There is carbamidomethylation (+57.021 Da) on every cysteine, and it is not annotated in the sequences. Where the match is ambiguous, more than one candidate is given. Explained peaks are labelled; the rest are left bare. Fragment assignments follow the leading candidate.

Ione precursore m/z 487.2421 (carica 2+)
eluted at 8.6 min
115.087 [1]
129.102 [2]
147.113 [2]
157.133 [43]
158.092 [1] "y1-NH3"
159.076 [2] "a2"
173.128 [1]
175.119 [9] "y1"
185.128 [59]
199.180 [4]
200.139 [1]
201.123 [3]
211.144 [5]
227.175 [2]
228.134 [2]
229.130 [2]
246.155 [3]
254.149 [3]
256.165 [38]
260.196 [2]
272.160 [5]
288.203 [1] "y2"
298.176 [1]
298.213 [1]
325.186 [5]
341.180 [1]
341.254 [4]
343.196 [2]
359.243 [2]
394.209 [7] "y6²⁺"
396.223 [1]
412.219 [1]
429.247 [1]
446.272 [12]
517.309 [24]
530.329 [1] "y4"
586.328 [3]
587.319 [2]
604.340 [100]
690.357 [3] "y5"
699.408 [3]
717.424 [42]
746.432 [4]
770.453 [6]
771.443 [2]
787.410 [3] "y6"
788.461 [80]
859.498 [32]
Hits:
* DAPCELLR, probability 0.90
Theoretical neutral mass: 972.4699 Da
Precursor mass error: -0.2 ppm
Matched intensity: 5%
Backbone bonds with an ion: 5 of 7
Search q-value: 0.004
Measured neutral mass: 972.470 Da
Probable co-eluting peptide: LAALSASLAR, charge 2, m/z 486.80; its peaks: 185.13 -> b2 | 246.16 -> y2 | 256.17 -> b3 | 446.27 -> y4 | 517.31 -> y5 | 604.34 -> y6 | 717.42 -> y7 | 788.46 -> y8 | 859.50 -> y9

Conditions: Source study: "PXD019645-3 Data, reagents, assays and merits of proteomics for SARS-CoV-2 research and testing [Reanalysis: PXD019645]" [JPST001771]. Digestion: trypsin. Acquired on Orbitrap Fusion Lumos.